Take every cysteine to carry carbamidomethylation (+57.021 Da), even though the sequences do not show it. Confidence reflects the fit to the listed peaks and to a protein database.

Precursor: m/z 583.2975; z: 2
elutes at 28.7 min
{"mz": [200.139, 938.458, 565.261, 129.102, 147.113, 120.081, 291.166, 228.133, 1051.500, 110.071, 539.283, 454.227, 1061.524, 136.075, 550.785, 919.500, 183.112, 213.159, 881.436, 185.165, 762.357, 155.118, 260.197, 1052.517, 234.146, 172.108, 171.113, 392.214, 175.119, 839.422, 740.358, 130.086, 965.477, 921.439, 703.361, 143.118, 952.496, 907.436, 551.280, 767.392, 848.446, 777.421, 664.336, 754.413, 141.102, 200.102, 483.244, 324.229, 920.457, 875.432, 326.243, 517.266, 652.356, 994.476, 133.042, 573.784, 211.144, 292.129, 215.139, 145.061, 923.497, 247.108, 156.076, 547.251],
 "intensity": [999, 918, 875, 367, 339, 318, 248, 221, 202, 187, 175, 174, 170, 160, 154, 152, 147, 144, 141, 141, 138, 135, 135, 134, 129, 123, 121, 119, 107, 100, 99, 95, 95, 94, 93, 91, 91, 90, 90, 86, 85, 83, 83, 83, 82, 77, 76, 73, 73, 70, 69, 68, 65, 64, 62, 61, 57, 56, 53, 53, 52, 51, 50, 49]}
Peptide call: NIGNDIFSGTK
How sure: 0.99
Mods: none
Elemental formula: C50H80N14O18
Calculated monoisotopic mass: 1164.5775 Da
Matched intensity: 40%
From protein: Protein XRP2 (RP2, A0A2U9C487)
Protein positions: 334-344
Protein's organism: Scophthalmus maximus
Order not shown by the fragments: N1-I2, D5-I6, S8-T10
Matched peaks: Imm-F (120.081); y1-18 (129.102); y1-17 (130.086); y1 (147.113); a2 (200.139); b2 (228.133); internal-FSG (292.129); y4 (392.214); y10-18^2+ (517.266); y5 (539.283); y7 (767.392); y8 (881.436); y9-17 (921.439); y9 (938.458)

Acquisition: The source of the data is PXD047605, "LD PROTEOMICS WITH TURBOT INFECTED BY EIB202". In terms of species, the sample is from Scophthalmus maximus. Proteolysis was carried out with trypsin. Which instrument and fragmentation? Q Exactive HF and HCD.